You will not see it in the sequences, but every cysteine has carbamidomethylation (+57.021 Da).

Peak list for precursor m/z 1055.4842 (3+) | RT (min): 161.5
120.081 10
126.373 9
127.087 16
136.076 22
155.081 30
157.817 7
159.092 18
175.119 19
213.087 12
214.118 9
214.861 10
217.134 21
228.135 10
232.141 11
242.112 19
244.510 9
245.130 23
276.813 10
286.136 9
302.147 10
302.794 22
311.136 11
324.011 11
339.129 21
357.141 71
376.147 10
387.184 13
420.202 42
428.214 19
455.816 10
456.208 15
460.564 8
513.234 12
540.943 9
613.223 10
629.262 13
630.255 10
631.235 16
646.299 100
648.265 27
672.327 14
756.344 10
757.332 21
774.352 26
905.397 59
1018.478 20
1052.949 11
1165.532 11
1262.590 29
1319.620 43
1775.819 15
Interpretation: WTGIDVPDYSNAAPGSDVGPFIMQPEGMGR (0.90)
Mods: none; Molecular formula: C139H206N36O45S2; Explained intensity: 74%; Cleavages seen: 11 of 29; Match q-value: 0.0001; Source protein: Formate dehydrogenase-O, major subunit (fdoG, B4F0S4); Protein's organism: Proteus mirabilis; Stretches of unproven order: W1-V6, P7-V18, P25-E26, G27-M28
Peak labels:
120.081 → immonium F
127.087 → internal PG-CO
136.076 → immonium Y
155.081 → internal PG
159.092 → immonium W
175.119 → y1
213.087 → internal PD
217.134 → internal PF-CO
232.141 → y2
242.112 → internal PGS
245.130 → internal PF
302.147 → internal GPF
357.141 → internal PGSD
376.147 → internal PDY
387.184 → internal TGID
420.202 → y4
456.208 → internal PGSDV
629.262 → y6-NH3
646.299 → y6
648.265 → internal PDYSNA
672.327 → b6
756.344 → y7-H2O
757.332 → y7-NH3
774.352 → y7
905.397 → y8
1018.478 → y9
1165.532 → y10
1262.590 → y11
1319.620 → y12

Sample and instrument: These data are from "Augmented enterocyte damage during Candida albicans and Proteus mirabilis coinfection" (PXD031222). The study's record names Candida albicans and Proteus mirabilis HI4320. Conditions of this sample: strain: HI4320; medium: KBM cell culture medium; treatment: none (unconditioned medium); time: 5 h. Digestion: trypsin. MS instrument: Q Exactive HF.